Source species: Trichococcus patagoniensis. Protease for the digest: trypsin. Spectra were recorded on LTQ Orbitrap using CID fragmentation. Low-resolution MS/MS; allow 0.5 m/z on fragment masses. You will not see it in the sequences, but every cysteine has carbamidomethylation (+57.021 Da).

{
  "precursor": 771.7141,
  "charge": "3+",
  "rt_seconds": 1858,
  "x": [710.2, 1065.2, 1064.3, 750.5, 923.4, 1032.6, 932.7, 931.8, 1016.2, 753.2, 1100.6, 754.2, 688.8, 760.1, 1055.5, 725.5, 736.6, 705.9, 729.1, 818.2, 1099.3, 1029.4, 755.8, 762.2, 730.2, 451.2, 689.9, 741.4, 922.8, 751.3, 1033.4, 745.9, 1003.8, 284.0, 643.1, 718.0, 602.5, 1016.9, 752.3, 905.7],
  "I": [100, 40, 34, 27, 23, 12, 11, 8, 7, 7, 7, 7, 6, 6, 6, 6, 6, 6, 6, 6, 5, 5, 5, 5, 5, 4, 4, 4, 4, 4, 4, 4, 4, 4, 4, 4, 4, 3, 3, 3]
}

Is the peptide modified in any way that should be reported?
Yes. What should be reported: oxidation on M9 and oxidation on M12.

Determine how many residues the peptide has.
The peptide is 19 residues long.

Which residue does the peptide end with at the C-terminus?
Arginine, symbol R.

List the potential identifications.
GKPWVEKEM(ox)IAM(ox)SDLDLYR, near certain

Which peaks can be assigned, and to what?
1016.2 is y16 2+, 1064.3 is y17 2+, 710.2 is y17 3+, 818.2 is b14 2+, 931.8 is b16 2+

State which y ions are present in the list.
y16 and y17.

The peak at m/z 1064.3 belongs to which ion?
The peak at m/z 1064.3 is the ion y17 2+, which here means the last 17 residues (PWVEKEMIAMSDLDLYR), charge 2+.

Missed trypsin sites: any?
1 altogether: after K7.